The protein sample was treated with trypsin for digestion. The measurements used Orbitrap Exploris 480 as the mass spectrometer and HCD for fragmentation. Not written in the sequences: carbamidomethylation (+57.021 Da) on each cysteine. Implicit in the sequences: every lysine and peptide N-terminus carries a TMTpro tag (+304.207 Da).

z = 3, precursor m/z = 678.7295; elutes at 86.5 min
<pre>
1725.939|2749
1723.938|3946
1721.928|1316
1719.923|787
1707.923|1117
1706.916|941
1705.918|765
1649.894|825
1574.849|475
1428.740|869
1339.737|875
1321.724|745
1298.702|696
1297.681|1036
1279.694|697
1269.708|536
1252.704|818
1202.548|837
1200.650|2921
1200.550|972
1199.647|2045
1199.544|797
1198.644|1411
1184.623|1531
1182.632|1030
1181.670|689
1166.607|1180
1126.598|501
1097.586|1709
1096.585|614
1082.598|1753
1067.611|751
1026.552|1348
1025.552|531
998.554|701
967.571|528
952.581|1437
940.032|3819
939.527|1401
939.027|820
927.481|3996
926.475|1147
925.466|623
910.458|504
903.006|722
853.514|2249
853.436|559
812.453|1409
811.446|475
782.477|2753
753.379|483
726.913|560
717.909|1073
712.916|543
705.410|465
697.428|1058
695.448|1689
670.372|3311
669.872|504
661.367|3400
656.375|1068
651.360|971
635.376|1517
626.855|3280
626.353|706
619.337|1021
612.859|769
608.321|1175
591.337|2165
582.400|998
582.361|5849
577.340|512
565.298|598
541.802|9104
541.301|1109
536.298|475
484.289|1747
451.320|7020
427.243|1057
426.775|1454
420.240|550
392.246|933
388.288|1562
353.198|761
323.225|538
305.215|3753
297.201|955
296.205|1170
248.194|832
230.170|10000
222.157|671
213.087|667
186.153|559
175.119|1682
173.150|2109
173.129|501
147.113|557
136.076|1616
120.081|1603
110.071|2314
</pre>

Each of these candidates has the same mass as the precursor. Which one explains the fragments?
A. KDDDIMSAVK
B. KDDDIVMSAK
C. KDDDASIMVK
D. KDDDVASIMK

Candidate D. Matched b and y fragment ions: 10 for A, 10 for B, 10 for C and 20 for D.

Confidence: 0.99
Annotated peaks: 541.802 -> b4(2+), 451.320 -> y1, 582.361 -> y2, 305.215 -> whole tag, 661.367 -> b7-H2O(2+), 670.372 -> b7(2+), 626.855 -> b6(2+), 782.477 -> y4, 853.514 -> y5, 591.337 -> b5(2+), 1082.598 -> b4, 484.289 -> b3(2+), 695.448 -> y3, 426.775 -> b2(2+), 952.581 -> y6, 717.909 -> b8-H2O(2+), 1182.632 -> y8, 1339.737 -> b7, 1252.704 -> b6, 1067.611 -> y7, 1321.724 -> b7-H2O, 1181.670 -> b5, 726.913 -> b8(2+), 967.571 -> b3